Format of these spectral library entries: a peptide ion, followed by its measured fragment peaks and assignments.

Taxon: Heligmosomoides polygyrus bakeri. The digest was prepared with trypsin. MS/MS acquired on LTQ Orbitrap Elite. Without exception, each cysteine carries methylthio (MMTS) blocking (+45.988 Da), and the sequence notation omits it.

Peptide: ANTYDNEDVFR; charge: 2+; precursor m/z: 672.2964
136.075: 12 Imm-Y
141.065: 11
152.038: 1
158.092: 7 a2
169.061: 17 b2-17
171.076: 2
175.118: 12 y1
186.087: 55 b2
188.103: 3 int NT-28
198.086: 2 int NT-18
216.097: 7 int NT
219.114: 5
226.094: 5
237.123: 25 int TY-28
241.129: 8
247.113: 6
252.097: 3
259.141: 5 a3
265.118: 7 int TY
269.124: 20 b3-18
279.098: 3 int YD
287.135: 31 b3
305.152: 2
322.187: 19 y2
334.139: 2
344.122: 1
361.148: 7
380.145: 4 int TYD
387.166: 8
405.176: 12
421.254: 17 y3
432.186: 4 b4-18
474.155: 2
494.187: 1 int NTYD
520.720: 1 y8-17^2+
529.231: 5 y8^2+
536.283: 19 y4
562.241: 3
565.228: 1 b5
570.751: 10 y9-18^2+
579.759: 3 y9^2+
605.265: 3
619.260: 3
627.771: 16 y10-18^2+
632.762: 2
641.275: 4
646.276: 4
654.778: 8
663.290: 11 precursor-18^2+
665.326: 15 y5
762.344: 3 y6-17
779.368: 39 y6
859.354: 1
877.372: 8 y7-17
894.395: 100 y7
905.361: 3
1057.458: 62 y8
1083.440: 2
1140.491: 4 y9-18
1158.505: 38 y9
1168.491: 2
1283.516: 3
Reliability: confident, 99%

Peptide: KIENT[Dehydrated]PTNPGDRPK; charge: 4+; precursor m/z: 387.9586
110.071: 3
114.054: 9
129.098: 23
136.075: 3
147.111: 4 y1
153.096: 7
171.096: 5
181.084: 8
197.148: 11
200.636: 4 y3^2+
207.081: 4
216.098: 8 int TN
244.151: 6
250.457: 10
254.137: 6
267.139: 3
271.140: 5
295.131: 3
302.156: 6
310.673: 44
319.187: 40
326.181: 8 y6-18^2+
327.843: 6 y9^3+
335.188: 100 y6^2+
336.515: 10
355.521: 5 y10^3+
361.190: 5
366.188: 5
369.702: 4
371.227: 6 b3
374.910: 19
379.207: 18
381.843: 12
383.694: 27 y7-17^2+
392.210: 8 y7^2+
397.696: 4
400.266: 9 y3
409.215: 4
423.212: 5
425.710: 18
431.723: 8 b8-18^2+
434.221: 3 y8-17^2+
438.720: 3
439.219: 5
440.730: 7 b8^2+
442.731: 8 y8^2+
447.726: 13
468.247: 12 b13^3+
485.273: 13 b4
491.261: 9 y9^2+
508.262: 10
515.296: 18 y4
525.307: 15
533.264: 3
541.276: 5
551.285: 4 b5-17
572.317: 31 y5
581.290: 3 y11-17^2+
589.801: 4 y11^2+
669.370: 41 y6
748.400: 6 b7-18
766.413: 6 b7
783.416: 4 y7
894.443: 6
Reliability: probable, 90%